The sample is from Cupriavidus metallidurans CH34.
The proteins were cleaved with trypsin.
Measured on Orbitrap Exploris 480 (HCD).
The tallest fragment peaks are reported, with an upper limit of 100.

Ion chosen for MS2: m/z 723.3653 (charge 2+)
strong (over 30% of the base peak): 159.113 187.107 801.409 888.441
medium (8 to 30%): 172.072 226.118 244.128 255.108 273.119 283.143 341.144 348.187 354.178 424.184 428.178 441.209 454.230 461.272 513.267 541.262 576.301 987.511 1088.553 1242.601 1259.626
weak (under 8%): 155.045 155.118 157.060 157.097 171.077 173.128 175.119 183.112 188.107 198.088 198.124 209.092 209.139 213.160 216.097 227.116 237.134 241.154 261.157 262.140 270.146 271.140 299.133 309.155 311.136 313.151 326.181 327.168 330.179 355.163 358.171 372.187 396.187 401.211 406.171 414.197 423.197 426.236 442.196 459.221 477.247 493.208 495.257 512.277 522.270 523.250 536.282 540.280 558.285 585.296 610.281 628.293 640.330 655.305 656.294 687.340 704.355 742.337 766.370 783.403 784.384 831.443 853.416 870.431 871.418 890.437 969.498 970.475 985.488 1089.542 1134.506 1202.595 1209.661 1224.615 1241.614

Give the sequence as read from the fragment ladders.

Precursor m/z = 723.3653, charge = 2+, neutral mass = 1444.716 Da.

y ions in order from the C-terminus, measured from water plus a proton (19.018):
y2 261.157: +242.139 = a gap that fits E + L/I, or K + N (order open)
y3 348.187: +87.030 = S
y4 461.272: +113.085 = L/I
y5 576.301: +115.029 = D
y6 704.355: +128.054 = Q
y7 801.409: +97.054 = P
y8 888.441: +87.032 = S
y9 987.511: +99.070 = V
y10 1088.553: +101.042 = T
y11 1202.595: +114.042 = N
y12 1259.626: +57.031 = G
Remaining mass between the last y ion and MH+: 186.10 = a gap that fits W, or S + V (order open)

b ladder, starting at 1.007 for a proton, read from the N-terminus:
b2 187.107: +186.100 = a gap that fits S + V (order open)
b3 244.128: +57.021 = G
b4 358.171: +114.043 = N
b5 459.221: +101.050 = T
b6 558.285: +99.064 = V
b(n) 870.431: +312.146 = an unassigned stretch

What the steps support is {186.100}GNTVSPQDLS{242.139}; they leave the rest open. Mass does not tell L from I, so L stands for either.

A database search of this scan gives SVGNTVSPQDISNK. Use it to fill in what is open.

Gap 186.100 -> SV (186.100)
Gap 242.139 -> NK (242.138)
Whole peptide: calculated 1444.716 Da, measured 1444.716.

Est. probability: 0.99
Peaks accounted for: y2 = 261.157, y3 = 348.187, y4 = 461.272, y5 = 576.301, y6 = 704.355, y7 = 801.409, y7^2 = 401.211, y8 = 888.441, y9 = 987.511, y10 = 1088.553, y11 = 1202.595, y12 = 1259.626, b2 = 187.107, b3 = 244.128, b4 = 358.171, b5 = 459.221, b6 = 558.285, b9 = 870.431, y3-H2O = 330.179, y6-NH3 = 687.340, y7-H2O = 783.403, y7-NH3 = 784.384, y8-NH3 = 871.418, y9-H2O = 969.498, y9-NH3 = 970.475, y12-H2O = 1241.614, y12-NH3 = 1242.601, b3-H2O = 226.118, b4-NH3 = 341.144, b5-H2O = 441.209, b5-NH3 = 442.196, b6-H2O = 540.280, b6-NH3 = 541.262, b7-NH3 = 628.293, b9-NH3 = 853.416, a2 = 159.113, int VG = 157.097, int GN = 172.072, int NT-H2O = 198.088, int NT = 216.097, int GNT-H2O = 255.108, int VGN = 271.140, int GNT = 273.119, int SPQ = 313.151, int VGNT = 372.187, int SPQD = 428.178, int PQDI = 454.230, int PQDISN = 655.305